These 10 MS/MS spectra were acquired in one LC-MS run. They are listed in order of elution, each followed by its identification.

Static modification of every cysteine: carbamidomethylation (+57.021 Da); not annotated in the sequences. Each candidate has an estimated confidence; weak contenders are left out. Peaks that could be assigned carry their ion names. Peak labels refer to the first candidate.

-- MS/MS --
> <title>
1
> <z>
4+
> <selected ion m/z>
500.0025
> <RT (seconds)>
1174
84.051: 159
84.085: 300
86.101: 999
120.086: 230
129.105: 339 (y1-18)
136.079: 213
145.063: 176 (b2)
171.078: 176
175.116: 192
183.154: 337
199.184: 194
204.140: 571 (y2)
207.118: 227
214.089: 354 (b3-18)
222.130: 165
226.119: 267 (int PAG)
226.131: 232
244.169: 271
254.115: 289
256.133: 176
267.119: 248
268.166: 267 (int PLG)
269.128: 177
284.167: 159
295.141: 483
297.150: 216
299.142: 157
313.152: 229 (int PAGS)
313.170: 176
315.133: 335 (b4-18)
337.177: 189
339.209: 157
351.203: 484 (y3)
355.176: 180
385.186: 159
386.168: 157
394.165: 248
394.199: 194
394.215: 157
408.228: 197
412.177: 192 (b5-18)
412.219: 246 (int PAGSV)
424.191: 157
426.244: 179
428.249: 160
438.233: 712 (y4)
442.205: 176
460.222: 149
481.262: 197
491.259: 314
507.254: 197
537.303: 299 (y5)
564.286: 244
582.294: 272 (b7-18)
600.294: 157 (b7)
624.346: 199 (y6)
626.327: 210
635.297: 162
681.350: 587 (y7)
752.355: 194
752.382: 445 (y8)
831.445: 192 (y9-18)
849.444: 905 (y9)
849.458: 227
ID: SGSTPLGASTSTTPAGSVSFGK (confidence 90%)
Modified residues: none; Order not fixed by the main ion series: S1-G2, S3-G7, A8-T13, G21-K22

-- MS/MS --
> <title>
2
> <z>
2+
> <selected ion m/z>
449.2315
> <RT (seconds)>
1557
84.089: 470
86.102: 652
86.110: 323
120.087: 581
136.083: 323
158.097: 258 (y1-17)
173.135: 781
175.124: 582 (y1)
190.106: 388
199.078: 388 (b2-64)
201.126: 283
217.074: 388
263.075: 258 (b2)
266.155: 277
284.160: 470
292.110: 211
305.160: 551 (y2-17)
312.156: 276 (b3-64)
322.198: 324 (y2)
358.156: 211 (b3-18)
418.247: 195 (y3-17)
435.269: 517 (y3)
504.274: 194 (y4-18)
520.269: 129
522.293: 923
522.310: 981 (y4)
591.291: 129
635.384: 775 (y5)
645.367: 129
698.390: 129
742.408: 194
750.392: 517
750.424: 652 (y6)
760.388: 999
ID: M[+15.9949]DISIFR (confidence 99%)
Modified residues: oxidation on M1; Order not fixed by the main ion series: none

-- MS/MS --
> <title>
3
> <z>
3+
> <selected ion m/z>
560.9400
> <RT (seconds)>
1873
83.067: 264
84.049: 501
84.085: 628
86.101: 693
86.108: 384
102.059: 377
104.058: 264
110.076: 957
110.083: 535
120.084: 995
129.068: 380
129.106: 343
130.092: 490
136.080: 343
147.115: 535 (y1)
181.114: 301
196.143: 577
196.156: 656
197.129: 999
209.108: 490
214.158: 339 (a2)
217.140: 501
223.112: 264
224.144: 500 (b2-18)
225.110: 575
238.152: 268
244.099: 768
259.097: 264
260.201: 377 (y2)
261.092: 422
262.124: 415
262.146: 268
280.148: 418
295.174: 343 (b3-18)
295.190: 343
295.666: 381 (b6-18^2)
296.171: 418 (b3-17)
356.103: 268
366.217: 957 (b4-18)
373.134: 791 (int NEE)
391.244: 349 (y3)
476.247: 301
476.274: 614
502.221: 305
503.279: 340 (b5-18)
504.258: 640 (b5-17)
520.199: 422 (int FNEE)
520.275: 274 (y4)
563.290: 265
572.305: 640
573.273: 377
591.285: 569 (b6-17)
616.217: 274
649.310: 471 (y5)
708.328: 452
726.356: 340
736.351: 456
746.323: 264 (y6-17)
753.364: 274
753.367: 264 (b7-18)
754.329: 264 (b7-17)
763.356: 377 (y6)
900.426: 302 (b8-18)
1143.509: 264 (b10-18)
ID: QIAAHSYFNEEMIK (confidence 90%)
Modified residues: none; Order not fixed by the main ion series: Q1-F8

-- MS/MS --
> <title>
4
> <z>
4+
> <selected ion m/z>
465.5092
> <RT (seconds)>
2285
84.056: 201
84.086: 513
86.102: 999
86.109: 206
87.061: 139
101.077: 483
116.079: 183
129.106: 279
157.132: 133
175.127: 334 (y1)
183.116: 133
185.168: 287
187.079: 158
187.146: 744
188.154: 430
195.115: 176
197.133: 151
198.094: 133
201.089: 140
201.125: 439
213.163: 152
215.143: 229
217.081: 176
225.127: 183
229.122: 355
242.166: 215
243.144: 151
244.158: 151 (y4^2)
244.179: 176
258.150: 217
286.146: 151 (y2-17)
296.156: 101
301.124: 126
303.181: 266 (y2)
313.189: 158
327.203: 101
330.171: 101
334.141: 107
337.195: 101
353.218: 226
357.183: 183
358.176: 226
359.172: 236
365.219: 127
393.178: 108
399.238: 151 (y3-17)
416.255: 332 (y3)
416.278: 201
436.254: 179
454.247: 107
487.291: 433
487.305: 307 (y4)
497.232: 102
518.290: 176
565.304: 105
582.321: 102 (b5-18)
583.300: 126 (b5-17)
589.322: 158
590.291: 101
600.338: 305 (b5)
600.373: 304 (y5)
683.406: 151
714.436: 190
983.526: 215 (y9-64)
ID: KLTQEVIDANM[+15.9949]LAIQR (confidence 90%)
Modified residues: oxidation on M11; Order not fixed by the main ion series: K1-E5, V6-M11

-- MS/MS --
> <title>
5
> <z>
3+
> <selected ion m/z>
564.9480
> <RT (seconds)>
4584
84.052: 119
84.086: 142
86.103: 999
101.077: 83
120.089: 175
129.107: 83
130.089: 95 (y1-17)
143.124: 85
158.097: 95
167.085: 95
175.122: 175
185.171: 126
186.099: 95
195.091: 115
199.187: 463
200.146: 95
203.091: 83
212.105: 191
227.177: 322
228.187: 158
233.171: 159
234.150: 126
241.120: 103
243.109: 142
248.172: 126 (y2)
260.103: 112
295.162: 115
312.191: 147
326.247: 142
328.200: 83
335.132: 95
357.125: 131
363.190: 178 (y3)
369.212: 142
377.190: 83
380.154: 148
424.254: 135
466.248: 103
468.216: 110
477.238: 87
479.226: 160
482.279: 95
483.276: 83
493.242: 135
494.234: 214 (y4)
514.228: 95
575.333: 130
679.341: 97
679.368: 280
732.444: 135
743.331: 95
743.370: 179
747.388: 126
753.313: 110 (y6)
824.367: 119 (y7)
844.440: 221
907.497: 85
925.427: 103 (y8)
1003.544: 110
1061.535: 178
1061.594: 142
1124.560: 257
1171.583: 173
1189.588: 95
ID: IAGNLEGITAMQMDTK (confidence 90%)
Modified residues: none; Order not fixed by the main ion series: I1-I8, M11-Q12, T15-K16
Likely co-fragmented peptide: ILVIQGPNLNM[+15.9949]LGHR/3 at m/z 564.32, with y1 175.122, b2 227.177, b3 326.247, y4 482.279, y6 743.370, y10 1124.560

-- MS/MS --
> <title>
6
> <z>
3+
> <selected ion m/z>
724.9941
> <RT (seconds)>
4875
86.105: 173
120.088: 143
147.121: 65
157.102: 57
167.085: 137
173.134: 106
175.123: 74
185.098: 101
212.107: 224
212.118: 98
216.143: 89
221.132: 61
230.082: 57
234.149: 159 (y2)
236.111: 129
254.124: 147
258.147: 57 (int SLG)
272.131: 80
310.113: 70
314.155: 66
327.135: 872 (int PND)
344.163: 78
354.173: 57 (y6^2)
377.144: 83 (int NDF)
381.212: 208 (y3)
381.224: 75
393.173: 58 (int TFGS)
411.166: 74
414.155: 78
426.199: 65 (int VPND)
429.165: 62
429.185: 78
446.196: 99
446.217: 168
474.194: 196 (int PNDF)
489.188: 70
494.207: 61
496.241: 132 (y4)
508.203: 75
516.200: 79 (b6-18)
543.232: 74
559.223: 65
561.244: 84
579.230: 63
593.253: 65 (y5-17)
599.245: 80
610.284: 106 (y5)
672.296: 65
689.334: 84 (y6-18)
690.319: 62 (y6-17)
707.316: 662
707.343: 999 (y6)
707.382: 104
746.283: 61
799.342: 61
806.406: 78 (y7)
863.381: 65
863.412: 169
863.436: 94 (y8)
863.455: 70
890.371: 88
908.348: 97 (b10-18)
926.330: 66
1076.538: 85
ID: AGSGCTTFGSPSSLGVPNDFSK (confidence 90%)
Modified residues: only the fixed ones; Order not fixed by the main ion series: A1-L14, S21-K22

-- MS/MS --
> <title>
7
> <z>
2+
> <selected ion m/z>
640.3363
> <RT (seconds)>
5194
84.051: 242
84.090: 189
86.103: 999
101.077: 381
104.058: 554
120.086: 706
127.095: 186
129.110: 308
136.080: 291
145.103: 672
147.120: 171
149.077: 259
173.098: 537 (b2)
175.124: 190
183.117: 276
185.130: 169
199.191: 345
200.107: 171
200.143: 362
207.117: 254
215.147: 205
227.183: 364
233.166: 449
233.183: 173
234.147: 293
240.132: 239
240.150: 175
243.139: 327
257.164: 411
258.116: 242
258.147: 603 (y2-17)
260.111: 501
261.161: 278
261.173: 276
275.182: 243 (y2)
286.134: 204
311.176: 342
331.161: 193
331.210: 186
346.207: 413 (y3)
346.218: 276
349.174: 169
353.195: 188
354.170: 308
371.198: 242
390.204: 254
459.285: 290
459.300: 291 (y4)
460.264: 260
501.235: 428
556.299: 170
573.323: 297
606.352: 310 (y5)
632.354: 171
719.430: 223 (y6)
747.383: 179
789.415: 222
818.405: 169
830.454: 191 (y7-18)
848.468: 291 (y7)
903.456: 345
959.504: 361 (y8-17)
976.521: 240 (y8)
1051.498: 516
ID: TAMQELFLAQK (confidence 99%)
Modified residues: none; Order not fixed by the main ion series: T1-A2, Q10-K11
Likely co-fragmented peptide: NLFDNTIEGVR/2 at m/z 639.33, with y3 331.210, y5 573.323, b7 818.405, y8 903.456

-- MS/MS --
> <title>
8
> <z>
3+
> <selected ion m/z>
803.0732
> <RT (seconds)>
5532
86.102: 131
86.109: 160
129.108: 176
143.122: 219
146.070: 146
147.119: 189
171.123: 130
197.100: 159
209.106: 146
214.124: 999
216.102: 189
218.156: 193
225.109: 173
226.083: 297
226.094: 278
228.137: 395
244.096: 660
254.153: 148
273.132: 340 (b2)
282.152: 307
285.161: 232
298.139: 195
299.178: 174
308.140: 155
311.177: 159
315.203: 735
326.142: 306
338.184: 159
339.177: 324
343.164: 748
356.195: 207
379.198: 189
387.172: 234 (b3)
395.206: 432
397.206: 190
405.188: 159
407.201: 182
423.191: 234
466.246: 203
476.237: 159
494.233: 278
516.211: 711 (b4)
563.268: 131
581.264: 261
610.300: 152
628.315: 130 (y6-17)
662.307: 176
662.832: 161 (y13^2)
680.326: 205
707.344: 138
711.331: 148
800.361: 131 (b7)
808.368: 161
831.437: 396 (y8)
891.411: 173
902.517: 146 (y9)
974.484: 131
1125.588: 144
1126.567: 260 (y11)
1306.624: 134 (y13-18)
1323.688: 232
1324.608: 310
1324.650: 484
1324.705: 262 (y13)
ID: [+42.0106]-MVNEVQGIGIPTSHASVQTAPTK (confidence 90%)
Modified residues: acetylation on the N-terminus; Order not fixed by the main ion series: M1-V2, V5-G7, I8-I10, P11-T12, S13-H14, S16-K23

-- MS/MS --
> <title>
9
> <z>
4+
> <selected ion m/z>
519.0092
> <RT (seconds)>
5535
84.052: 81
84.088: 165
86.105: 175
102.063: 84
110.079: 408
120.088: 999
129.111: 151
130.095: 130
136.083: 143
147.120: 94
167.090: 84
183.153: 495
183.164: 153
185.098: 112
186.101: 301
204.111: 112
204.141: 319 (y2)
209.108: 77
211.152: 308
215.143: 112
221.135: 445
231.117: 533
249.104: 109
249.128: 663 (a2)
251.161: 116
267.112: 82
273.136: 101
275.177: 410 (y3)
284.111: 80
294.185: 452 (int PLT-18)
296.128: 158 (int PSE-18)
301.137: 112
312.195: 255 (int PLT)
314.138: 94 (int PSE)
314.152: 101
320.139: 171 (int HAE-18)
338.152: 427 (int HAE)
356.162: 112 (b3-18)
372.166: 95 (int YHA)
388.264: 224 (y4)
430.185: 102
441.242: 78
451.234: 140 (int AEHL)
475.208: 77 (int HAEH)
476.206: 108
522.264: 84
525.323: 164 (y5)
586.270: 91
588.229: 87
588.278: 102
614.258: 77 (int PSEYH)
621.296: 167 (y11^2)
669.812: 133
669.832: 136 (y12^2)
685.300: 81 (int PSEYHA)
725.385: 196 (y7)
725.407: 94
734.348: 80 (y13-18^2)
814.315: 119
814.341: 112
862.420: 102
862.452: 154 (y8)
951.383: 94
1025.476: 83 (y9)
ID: EFPLTFPSEYHAEHLAGK (confidence 99%)
Modified residues: none; Order not fixed by the main ion series: E1-F6, S8-E9, A12-E13, G17-K18

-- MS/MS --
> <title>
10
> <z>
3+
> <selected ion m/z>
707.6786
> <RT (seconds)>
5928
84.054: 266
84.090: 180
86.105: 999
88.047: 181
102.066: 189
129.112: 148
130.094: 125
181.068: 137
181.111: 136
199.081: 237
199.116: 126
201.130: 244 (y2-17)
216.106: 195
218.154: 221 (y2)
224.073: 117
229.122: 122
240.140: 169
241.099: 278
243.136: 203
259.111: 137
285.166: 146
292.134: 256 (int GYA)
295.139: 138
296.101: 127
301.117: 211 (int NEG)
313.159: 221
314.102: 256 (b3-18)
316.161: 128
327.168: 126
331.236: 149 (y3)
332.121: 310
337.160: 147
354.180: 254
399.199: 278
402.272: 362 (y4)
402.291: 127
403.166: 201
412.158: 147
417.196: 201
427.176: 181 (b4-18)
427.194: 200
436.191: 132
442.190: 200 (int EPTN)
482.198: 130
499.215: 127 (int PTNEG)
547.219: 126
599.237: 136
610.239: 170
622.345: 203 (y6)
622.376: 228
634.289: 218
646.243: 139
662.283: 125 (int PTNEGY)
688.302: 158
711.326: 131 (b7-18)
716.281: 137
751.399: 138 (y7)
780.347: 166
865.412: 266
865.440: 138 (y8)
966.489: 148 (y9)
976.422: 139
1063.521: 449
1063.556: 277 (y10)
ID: ESDLLNGSLEPTNEGYALAK (confidence 90%)
Modified residues: none; Order not fixed by the main ion series: E1-E10, G15-Y16, A19-K20

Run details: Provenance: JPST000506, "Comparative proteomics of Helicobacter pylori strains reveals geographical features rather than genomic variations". The sample: organism: Helicobacter pylori. Cleavage enzyme: trypsin.